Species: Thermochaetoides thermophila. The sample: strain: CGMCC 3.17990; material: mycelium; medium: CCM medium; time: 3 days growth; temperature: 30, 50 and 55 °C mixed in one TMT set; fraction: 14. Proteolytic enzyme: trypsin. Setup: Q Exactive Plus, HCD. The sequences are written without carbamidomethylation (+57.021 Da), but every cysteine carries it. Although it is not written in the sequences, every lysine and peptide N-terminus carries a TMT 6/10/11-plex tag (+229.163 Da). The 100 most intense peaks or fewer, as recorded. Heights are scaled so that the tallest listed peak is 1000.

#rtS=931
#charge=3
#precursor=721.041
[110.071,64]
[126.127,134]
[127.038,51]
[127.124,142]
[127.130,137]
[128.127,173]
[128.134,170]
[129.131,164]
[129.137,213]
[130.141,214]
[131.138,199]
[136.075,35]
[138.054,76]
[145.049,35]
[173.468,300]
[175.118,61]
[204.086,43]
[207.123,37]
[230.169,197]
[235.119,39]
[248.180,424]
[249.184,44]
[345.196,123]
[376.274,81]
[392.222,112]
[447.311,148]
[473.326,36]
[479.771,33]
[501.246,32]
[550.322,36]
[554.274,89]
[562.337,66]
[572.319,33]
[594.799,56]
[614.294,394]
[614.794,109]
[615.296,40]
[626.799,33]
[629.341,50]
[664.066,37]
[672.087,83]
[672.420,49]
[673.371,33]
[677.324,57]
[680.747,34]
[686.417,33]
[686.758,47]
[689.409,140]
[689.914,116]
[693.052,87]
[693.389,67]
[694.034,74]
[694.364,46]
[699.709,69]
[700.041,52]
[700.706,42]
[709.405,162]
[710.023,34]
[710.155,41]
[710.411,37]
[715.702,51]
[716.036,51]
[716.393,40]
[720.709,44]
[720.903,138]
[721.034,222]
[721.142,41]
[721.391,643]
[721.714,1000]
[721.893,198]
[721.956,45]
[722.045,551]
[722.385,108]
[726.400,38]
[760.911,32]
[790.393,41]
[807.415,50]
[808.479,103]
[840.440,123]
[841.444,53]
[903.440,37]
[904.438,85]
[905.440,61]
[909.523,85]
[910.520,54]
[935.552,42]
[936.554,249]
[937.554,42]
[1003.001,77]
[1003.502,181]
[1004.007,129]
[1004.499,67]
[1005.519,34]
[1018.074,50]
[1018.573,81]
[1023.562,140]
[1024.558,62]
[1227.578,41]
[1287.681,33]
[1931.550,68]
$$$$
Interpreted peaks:
ion	m/z
y1 +K	376.274
y2 +A	447.311
y3 +D	562.337
y4 +F	709.405
y5 +V	808.479
y6 +T	909.523
y7 +N	1023.562
y9 2+ +PH	629.341
b1 +N(deam)	345.196
b3 +QV	572.319
b5 +AM(ox)	790.393
b6 +N	904.438
b9 2+ +PHN	626.799
b10 2+ +T	677.324
b5-CH4SO	726.400
b6-CH4SO	840.440
p-CH4SO 3+	699.709
imm. H	110.071
tag ion	230.169
reporter ion	126.127
reporter ion	127.124
reporter ion	127.130
reporter ion	128.127
reporter ion	128.134
reporter ion	129.131
reporter ion	129.137
reporter ion	130.141
reporter ion	131.138
p-CH4SO 3+ iso1	700.041
y4 iso1	710.411
b6-CH4SO iso1	841.444
b6 iso1	905.440
y6 iso1	910.520
y7 iso1	1024.558
ID: N(deam)QVAM(ox)NPHNTVFDAK
Confidence in the match: 99%
Lower-ranked matches: none in contention
PTMs: deamidation on N1 and oxidation on M5
Monoisotopic mass: 2160.1039 Da
Share of listed intensity explained: 33%
Backbone bonds with an ion: 11 of 14
Protein: Heat shock protein 70-like protein (CTHT_0007430, G0RYP6)
Location: 55-69
Organism: Chaetomium thermophilum
Precursor neutral mass: 2160.101 Da